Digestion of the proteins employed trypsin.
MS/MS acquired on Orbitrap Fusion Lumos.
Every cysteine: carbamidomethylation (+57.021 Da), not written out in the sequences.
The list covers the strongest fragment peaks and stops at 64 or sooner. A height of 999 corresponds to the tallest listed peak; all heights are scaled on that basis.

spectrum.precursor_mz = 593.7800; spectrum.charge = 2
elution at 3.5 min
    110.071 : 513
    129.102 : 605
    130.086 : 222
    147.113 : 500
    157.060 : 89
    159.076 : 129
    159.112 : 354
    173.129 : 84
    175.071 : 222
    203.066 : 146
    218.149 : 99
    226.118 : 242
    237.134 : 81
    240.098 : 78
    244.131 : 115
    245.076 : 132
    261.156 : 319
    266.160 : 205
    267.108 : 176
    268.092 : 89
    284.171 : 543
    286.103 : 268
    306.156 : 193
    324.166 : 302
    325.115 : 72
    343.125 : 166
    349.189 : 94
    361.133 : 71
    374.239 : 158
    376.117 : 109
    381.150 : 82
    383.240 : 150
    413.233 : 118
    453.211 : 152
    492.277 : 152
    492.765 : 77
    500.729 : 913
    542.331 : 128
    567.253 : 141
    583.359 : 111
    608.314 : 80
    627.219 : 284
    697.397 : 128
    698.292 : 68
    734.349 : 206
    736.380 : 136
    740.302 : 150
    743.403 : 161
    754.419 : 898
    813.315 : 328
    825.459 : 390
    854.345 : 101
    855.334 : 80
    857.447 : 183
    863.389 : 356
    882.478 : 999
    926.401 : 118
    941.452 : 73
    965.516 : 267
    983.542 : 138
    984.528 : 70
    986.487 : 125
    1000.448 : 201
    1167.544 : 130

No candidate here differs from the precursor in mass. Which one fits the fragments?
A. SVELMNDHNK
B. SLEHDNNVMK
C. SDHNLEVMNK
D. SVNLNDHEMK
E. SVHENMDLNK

Choice E (SVHENMDLNK).

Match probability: 0.99
Assigned peaks: y1 +K (147.113); y2 +N (261.156); y3 +L (374.239); y6 +NMD (734.349); y7 +E (863.389); y8 +H (1000.448); y8(2+) (500.729); b3 +SVH (324.166); b4 +E (453.211); b5 +N (567.253); b6 +M (698.292); b7 +D (813.315); b8 +L (926.401); y1-18 (129.102); y1-17 (130.086); y2-17 (244.131); b3-18 (306.156); a2 (159.112); int(HEN) (381.150); H immonium (110.071)